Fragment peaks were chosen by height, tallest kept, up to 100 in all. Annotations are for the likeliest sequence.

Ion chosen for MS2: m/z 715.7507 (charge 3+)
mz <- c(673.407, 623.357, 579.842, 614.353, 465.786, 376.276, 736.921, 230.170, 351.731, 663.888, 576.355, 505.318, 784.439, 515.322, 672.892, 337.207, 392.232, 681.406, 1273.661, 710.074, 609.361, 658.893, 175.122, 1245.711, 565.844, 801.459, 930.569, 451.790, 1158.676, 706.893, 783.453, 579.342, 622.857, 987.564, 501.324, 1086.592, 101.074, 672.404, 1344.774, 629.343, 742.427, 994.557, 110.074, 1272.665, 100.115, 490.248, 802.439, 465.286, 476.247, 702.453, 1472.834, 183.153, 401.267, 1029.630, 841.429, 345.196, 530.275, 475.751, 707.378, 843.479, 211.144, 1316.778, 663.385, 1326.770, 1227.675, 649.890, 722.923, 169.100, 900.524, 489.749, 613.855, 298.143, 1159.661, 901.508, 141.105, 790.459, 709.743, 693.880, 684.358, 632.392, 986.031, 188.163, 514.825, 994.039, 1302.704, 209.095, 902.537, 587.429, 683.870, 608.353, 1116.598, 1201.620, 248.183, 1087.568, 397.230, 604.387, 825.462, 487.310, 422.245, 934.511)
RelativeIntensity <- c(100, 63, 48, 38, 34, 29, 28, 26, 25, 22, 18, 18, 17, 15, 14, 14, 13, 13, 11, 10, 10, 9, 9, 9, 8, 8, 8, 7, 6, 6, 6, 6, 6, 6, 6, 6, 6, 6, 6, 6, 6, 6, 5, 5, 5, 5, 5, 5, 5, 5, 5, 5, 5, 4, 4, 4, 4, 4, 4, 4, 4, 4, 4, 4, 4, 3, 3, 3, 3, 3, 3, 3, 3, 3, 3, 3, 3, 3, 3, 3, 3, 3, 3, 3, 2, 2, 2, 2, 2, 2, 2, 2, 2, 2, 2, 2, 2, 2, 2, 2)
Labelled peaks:
376.276 → y1 +K(tmt)
505.318 → y2 +E
576.355 → y3 +A
673.407 → y4 +P
337.207 → y4^2+
801.459 → y5 +Q
987.564 → y7 +SV
587.429 → b1 +(tmt)-K(tmt)
702.453 → b2 +D
351.731 → b2^2+
401.267 → b3^2+ +V
930.569 → b4 +E
465.786 → b4^2+
1029.630 → b5 +V
515.322 → b5^2+
1158.676 → b6 +E
579.842 → b6^2+
1245.711 → b7 +S
623.357 → b7^2+
1344.774 → b8 +V
672.892 → b8^2+
1472.834 → b9 +Q
736.921 → b9^2+
487.310 → y2-H2O
783.453 → y5-H2O
784.439 → y5-NH3
392.232 → y5-H2O^2+
614.353 → b7-H2O^2+
1326.770 → b8-H2O
663.888 → b8-H2O^2+
1316.778 → a8
709.743 → parent-H2O^3+
710.074 → parent-NH3^3+
230.170 → tag ion
Ranking: {"(tmt)-K(tmt)DVEVESVQPAEK(tmt)": 0.99}
Mods: a TMT 6/10/11-plex tag on the N-terminus, a TMT 6/10/11-plex tag on K1 and a TMT 6/10/11-plex tag on K13
Chemical formula: C86[13C]12H164N19[15N]3O30
Precursor error: +0.2 ppm
Explained intensity: 68%
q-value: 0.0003
Species: Gallus gallus
Measured neutral mass: 2144.230 Da
Residues whose order the peaks leave open: none

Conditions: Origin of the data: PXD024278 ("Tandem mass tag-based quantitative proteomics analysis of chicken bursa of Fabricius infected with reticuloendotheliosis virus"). Species of origin: Gallus gallus. Bursa ground in liquid nitrogen, TCA/acetone precipitation, SDS lysis, trypsin digestion, TMT labelling and pooling, high-pH reversed-phase fractionation into 6 fractions; nanoLC (EASY-nLC 1000) Q Exactive Plus DDA. Conditions of this sample: strain: specific-pathogen-free chicken; material: bursa of Fabricius; fraction: 5. The proteins had been digested by trypsin. Acquired on Q Exactive Plus with HCD.